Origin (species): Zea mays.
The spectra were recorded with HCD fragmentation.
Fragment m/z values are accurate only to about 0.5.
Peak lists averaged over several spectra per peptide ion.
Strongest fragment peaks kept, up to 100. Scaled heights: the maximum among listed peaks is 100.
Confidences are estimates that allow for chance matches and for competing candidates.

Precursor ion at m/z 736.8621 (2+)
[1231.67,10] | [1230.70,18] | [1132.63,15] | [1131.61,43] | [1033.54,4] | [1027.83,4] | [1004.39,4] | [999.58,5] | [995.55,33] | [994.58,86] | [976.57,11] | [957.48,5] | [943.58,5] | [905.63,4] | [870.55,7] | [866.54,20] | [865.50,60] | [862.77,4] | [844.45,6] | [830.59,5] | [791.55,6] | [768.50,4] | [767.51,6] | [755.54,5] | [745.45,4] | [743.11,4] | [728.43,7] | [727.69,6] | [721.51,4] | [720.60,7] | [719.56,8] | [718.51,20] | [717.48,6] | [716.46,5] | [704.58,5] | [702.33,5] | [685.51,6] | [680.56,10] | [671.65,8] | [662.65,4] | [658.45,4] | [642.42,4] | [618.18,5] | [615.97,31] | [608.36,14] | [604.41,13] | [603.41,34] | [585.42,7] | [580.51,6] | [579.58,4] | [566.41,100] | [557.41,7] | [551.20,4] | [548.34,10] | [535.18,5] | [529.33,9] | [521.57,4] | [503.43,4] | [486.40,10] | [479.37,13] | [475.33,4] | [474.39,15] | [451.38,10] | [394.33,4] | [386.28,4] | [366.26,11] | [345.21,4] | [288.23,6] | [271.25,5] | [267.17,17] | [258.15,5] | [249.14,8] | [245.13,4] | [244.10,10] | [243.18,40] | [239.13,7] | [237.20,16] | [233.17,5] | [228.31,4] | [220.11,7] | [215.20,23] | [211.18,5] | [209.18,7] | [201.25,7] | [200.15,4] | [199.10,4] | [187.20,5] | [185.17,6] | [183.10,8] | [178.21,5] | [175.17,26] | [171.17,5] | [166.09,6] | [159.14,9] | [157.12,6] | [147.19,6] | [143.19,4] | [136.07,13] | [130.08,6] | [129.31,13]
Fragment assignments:
175.17,y1 +R
288.23,y2 +I
474.39,y3 +W
603.41,y4 +E
718.51,y5 +D
865.50,y6 +F
994.58,y7 +E
1131.61,y8 +H
566.41,y8^2
1230.70,y9 +V
615.97,y9^2
680.56,y10^2 +E
243.18,b2 +LE
479.37,b4 +VH
608.36,b5 +E
755.54,b6 +F
870.55,b7 +D
999.58,b8 +E
271.25,y2-NH3
585.42,y4-H2O
976.57,y7-H2O
215.20,a2
451.38,a4
159.14,imm. W
475.33,y3 13C
604.41,y4 13C
719.56,y5 13C
866.54,y6 13C
995.55,y7 13C
1132.63,y8 13C
1231.67,y9 13C
ID: LEVHEFDEWIR [high, 99%]
Calculated monoisotopic mass: 1471.7096 Da